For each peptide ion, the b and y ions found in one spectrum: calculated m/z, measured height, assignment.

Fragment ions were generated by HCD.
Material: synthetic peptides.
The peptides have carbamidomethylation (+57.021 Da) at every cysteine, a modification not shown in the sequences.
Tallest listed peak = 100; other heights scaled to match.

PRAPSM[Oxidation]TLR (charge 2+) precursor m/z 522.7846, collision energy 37
'175.119' '100' [y(1)] | '254.161' '68' [b(2)] | '288.203' '21' [y(2)]
'325.198' '16' [b(3)] | '389.251' '11' [y(3)] | '509.283' '11' [b(5)]
'720.371' '21' [y(6)] | '757.366' '11' [b(7)] | '791.408' '26' [y(7)]
'870.450' '11' [b(8)]

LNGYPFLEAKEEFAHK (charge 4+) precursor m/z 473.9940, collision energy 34
'147.113' '38' [y(1)] | '211.111' '17' [y(5)^3] | '228.134' '34' [b(2)]
'284.172' '52' [y(2)] | '285.156' '51' [b(3)] | '355.209' '26' [y(3)]
'444.732' '30' [y(7)^2] | '448.219' '40' [b(4)] | '480.251' '70' [y(8)^2]
'482.586' '30' [y(12)^3] | '502.277' '32' [y(4)] | '544.772' '57' [y(9)^2]
'545.272' '51' [b(5)] | '601.314' '100' [y(10)^2] | '631.320' '32' [y(5)]
'674.848' '50' [y(11)^2] | '692.340' '18' [b(6)] | '723.375' '79' [y(12)^2]
'760.362' '83' [y(6)] | '804.906' '3' [y(13)^2] | '805.398' '4' [b(14)^2]
'888.457' '30' [y(7)] | '959.495' '50' [y(8)] | '1088.537' '25' [y(9)]
'1201.621' '10' [y(10)]

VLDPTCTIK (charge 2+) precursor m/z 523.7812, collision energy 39
'147.113' '11' [y(1)] | '213.160' '29' [b(2)] | '260.197' '8' [y(2)]
'328.187' '7' [b(3)] | '360.191' '15' [y(6)^2] | '361.245' '12' [y(3)]
'521.275' '24' [y(4)] | '622.323' '22' [y(5)] | '719.376' '100' [y(6)]
'834.403' '31' [y(7)] | '947.487' '8' [y(8)]

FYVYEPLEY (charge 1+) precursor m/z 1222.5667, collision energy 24
'311.124' '3' [y(2)] | '410.207' '5' [b(3)] | '521.261' '100' [y(4)]
'573.271' '3' [b(4)] | '650.303' '13' [y(5)] | '702.313' '21' [b(5)]
'799.366' '3' [b(6)] | '813.367' '9' [y(6)] | '912.435' '12' [y(7)]
'1041.493' '25' [b(8)]

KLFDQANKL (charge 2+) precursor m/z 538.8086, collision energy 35
'132.102' '10' [y(1)] | '242.186' '26' [b(2)] | '260.197' '42' [y(2)]
'374.240' '26' [y(3)] | '389.255' '26' [b(3)] | '445.277' '16' [y(4)]
'504.282' '35' [b(4)] | '573.336' '26' [y(5)] | '632.340' '13' [b(5)]
'688.362' '26' [y(6)] | '703.377' '29' [b(6)] | '817.420' '45' [b(7)]
'835.431' '100' [y(7)] | '945.515' '10' [b(8)] | '948.515' '45' [y(8)]

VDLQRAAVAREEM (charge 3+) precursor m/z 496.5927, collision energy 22
'150.058' '8' [y(1)] | '215.103' '26' [b(2)] | '306.677' '3' [b(5)^2]
'342.195' '6' [b(6)^2] | '367.679' '5' [y(6)^2] | '377.714' '12' [b(7)^2]
'427.248' '5' [b(8)^2] | '516.766' '7' [y(9)^2] | '540.817' '1' [b(10)^2]
'564.245' '2' [y(4)] | '580.796' '22' [y(10)^2] | '605.339' '1' [b(11)^2]
'635.282' '16' [y(5)] | '637.338' '100' [y(11)^2] | '669.860' '13' [b(12)^2]
'683.383' '2' [b(6)] | '694.851' '95' [y(12)^2] | '734.350' '13' [y(6)]
'754.421' '6' [b(7)] | '805.387' '3' [y(7)]

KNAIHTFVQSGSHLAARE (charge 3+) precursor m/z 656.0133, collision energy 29
'148.060' '73' [y(1)] | '243.145' '20' [b(2)] | '304.162' '13' [y(2)]
'314.182' '17' [b(3)] | '333.190' '20' [b(6)^2] | '348.693' '40' [y(6)^2]
'375.199' '23' [y(3)] | '392.209' '13' [y(7)^2] | '406.724' '30' [b(7)^2]
'420.720' '23' [y(8)^2] | '427.266' '30' [b(4)] | '446.236' '100' [y(4)]
'456.259' '27' [b(8)^2] | '464.236' '37' [y(9)^2] | '528.265' '27' [y(10)^2]
'559.320' '93' [y(5)] | '563.804' '10' [b(10)^2] | '564.325' '37' [b(5)]
'577.799' '17' [y(11)^2] | '592.315' '20' [b(11)^2] | '651.333' '73' [y(12)^2]
'665.373' '17' [b(6)] | '696.379' '40' [y(6)] | '701.857' '43' [y(13)^2]
'704.360' '13' [b(13)^2] | '770.387' '83' [y(14)^2] | '783.411' '27' [y(7)]
'812.441' '23' [b(7)] | '826.929' '13' [y(15)^2] | '840.432' '63' [y(8)]
'862.447' '13' [y(16)^2] | '919.469' '33' [y(17)^2] | '927.464' '83' [y(9)]
'1055.523' '80' [y(10)] | '1154.591' '17' [y(11)] | '1402.707' '13' [y(13)]

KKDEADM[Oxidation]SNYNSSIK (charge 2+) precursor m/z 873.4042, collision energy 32
'147.113' '79' [y(1)] | '257.197' '63' [b(2)] | '260.197' '58' [y(2)]
'347.229' '58' [y(3)] | '372.224' '42' [b(3)] | '434.261' '63' [y(4)]
'501.267' '37' [b(4)] | '548.304' '42' [y(5)] | '572.304' '42' [b(5)]
'599.756' '11' [b(10)^2] | '656.777' '26' [b(11)^2] | '687.331' '79' [b(6)]
'700.293' '21' [b(12)^2] | '711.367' '37' [y(6)] | '743.809' '26' [b(13)^2]
'800.351' '26' [b(14)^2] | '809.357' '100' [y(14)^2] | '825.410' '26' [y(7)]
'834.366' '11' [b(7)] | '912.442' '47' [y(8)] | '1035.441' '16' [b(9)]
'1059.478' '58' [y(9)] | '1174.505' '32' [y(10)] | '1198.505' '16' [b(10)]
'1245.542' '32' [y(11)] | '1312.547' '11' [b(11)] | '1374.584' '32' [y(12)]
'1486.611' '16' [b(13)] | '1489.611' '74' [y(13)] | '1599.696' '11' [b(14)]
'1617.706' '11' [y(14)]

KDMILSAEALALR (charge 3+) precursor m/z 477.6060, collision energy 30
'175.119' '26' [y(1)] | '236.666' '7' [y(4)^2] | '244.129' '11' [b(2)]
'288.203' '24' [y(2)] | '301.173' '2' [b(5)^2] | '344.689' '3' [b(6)^2]
'359.240' '85' [y(3)] | '375.170' '6' [b(3)] | '444.728' '1' [b(8)^2]
'472.324' '80' [y(4)] | '480.247' '1' [b(9)^2] | '488.254' '34' [b(4)]
'543.361' '100' [y(5)] | '594.344' '1' [y(11)^2] | '601.338' '23' [b(5)]
'672.404' '51' [y(6)] | '688.370' '20' [b(6)] | '743.441' '16' [y(7)]
'759.407' '25' [b(7)] | '830.473' '18' [y(8)] | '888.450' '23' [b(8)]
'959.487' '16' [b(9)]

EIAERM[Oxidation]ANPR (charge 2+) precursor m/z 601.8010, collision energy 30
'175.119' '24' [y(1)] | '243.134' '25' [b(2)] | '272.172' '73' [y(2)]
'380.698' '68' [y(6)^2] | '457.252' '18' [y(4)] | '480.738' '18' [y(8)^2]
'537.280' '100' [y(9)^2] | '604.287' '19' [y(5)] | '931.430' '59' [b(8)]